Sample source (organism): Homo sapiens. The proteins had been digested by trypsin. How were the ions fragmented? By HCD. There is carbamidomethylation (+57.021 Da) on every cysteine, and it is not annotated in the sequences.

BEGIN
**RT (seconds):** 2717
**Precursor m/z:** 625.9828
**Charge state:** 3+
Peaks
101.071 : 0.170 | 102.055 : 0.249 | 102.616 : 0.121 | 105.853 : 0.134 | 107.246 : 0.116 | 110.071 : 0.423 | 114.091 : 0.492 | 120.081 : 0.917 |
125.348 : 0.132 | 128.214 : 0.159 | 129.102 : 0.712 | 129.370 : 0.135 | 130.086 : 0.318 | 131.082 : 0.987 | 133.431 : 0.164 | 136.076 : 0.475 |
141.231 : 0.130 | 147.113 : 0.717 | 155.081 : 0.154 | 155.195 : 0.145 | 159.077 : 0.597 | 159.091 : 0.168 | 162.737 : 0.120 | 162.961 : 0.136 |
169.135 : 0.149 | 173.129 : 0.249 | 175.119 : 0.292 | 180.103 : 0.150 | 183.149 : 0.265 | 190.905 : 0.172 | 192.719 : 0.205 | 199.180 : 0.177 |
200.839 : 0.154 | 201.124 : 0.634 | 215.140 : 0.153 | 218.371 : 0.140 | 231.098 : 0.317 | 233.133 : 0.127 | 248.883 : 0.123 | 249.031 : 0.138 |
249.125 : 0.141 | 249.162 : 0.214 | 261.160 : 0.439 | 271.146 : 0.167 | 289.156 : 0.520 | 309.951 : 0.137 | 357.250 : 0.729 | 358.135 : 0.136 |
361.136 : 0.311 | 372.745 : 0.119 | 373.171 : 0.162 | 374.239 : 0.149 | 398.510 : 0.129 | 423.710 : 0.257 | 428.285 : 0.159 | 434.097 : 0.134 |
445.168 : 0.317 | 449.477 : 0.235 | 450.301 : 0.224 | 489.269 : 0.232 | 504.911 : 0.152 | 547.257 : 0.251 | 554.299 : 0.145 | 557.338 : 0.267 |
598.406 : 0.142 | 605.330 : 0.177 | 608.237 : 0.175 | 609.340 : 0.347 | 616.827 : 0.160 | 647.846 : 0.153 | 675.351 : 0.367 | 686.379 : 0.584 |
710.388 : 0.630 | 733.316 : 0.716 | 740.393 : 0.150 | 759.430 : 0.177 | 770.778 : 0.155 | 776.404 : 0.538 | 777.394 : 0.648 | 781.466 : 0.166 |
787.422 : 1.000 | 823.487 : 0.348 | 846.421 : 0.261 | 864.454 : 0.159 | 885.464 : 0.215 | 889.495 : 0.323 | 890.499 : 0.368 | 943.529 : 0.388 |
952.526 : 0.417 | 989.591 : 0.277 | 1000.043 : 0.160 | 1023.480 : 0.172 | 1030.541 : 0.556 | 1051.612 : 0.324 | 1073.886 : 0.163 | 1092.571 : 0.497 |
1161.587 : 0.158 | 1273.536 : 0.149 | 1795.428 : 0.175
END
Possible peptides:
1) (+42.01)-VFSNGADLSGVTEEAPLK - 0.99
Modified residues: acetylation on the N-terminus; Molecular formula: C82H130N20O30; Error: +0.2 ppm; Measured neutral mass: 1874.927 Da; Residues whose order the peaks leave open: V1-F2, S3-G5, A6-D7, S9-V11, P16-L17
Ion assignments: y7 (787.422), Imm-F (120.081), y3 (357.250), y1 (147.113), b7 (733.316), y1-18 (129.102), y6 (686.379), y10 (1030.541), b2 (289.156), a1 (114.091), a2 (261.160), y1-17 (130.086), y5 (557.338), b5 (547.257), Imm-E (102.055), b2-18 (271.146), int(DLSG) (373.171), y4 (428.285), int(NGAD) (358.135)